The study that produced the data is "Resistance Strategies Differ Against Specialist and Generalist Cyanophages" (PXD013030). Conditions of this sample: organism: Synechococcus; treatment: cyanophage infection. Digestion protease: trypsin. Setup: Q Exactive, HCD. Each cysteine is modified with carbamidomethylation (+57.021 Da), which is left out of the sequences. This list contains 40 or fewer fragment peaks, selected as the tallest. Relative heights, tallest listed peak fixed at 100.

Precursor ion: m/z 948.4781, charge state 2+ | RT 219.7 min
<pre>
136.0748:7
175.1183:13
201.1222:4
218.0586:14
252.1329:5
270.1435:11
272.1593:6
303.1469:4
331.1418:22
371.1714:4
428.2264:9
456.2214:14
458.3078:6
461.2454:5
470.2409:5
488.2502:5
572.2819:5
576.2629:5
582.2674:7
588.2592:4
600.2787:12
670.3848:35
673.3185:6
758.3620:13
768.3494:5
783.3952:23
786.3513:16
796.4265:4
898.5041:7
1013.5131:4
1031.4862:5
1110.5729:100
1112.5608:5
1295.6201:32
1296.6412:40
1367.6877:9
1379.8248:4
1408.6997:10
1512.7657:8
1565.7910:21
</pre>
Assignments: 175.12 -> y(1) +R; 458.31 -> y(4) +AVL; 670.38 -> y(6) +PD; 898.50 -> y(8) +LD; 1013.51 -> y(9) +D; 1110.57 -> y(10) +P; 1296.64 -> y(11) +W; 1367.69 -> y(12) +A; 1565.79 -> y(14) +PT; 783.40 -> y(14)^2+; 218.06 -> b(2) +CG; 331.14 -> b(3) +L; 600.28 -> b(6) +PTA; 786.35 -> b(7) +W; 582.27 -> b(6)-H2O; 768.35 -> b(7)-H2O; 303.15 -> a(3); 572.28 -> a(6); 758.36 -> a(7); 252.13 -> int. PTA-H2O; 270.14 -> int. PTA; 456.22 -> int. PTAW
Interpretation: CGLPTAWPDLDPDAVLR
Estimated probability: 90%
Calculated mass: 1894.9247 Da; Precursor error: +8.9 ppm; Share of listed intensity explained: 75%; Cleavages seen: 10 of 16; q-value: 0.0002; Measured neutral mass: 1894.942 Da; Order not shown by the fragments: C1-G2, P4-T5, L10-D11, P12-D13, A14-L16